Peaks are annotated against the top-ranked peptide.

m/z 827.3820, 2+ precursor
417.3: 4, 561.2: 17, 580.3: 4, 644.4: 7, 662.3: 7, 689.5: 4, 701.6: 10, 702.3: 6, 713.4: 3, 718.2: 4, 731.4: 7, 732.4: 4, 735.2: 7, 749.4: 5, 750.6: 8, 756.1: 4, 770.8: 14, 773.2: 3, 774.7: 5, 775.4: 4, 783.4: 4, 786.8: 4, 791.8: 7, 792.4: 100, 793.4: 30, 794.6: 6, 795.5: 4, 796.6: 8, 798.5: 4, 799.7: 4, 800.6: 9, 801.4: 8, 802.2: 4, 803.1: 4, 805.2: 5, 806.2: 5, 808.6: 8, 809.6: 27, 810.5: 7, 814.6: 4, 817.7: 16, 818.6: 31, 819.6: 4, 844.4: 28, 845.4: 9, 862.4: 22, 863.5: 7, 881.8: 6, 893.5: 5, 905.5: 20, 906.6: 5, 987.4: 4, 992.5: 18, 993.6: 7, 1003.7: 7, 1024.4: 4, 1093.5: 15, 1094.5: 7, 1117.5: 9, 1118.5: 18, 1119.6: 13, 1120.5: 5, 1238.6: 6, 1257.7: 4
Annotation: 417.3: y(3)+ +IER, 580.3: y(4)+ +Y, 792.4: y(6)+ +PD, 905.5: y(7)+ +L, 992.5: y(8)+ +S, 1093.5: y(9)+ +T, 561.2: b(5)+, 662.3: b(6)+ +T, 749.4: b(7)+ +S, 862.4: b(8)+ +L, 644.4: b(6)-H2O+, 731.4: b(7)-H2O+, 844.4: b(8)-H2O+, 818.6: parent-H2O++, 793.4: y(6)+ isotope, 845.4: b(8)-H2O+ isotope, 863.5: b(8)+ isotope, 906.6: y(7)+ isotope, 993.6: y(8)+ isotope, 1094.5: y(9)+ isotope
Call: SDTEQTSLPDYIER
Confidence: firm, 99%
Other candidates: none in contention
Intensity explained: 54%
Observed mass: 1652.749 Da
Order not shown by the fragments: S1-Q5, P9-D10, I12-R14

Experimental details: The sample is from Magallana gigas. Sample details: material: gill mitochondria; extract: phosphoprotein-enriched mitochondrial proteins. Proteins were digested with trypsin. Fragment masses are of low resolution, good to about 0.5 m/z.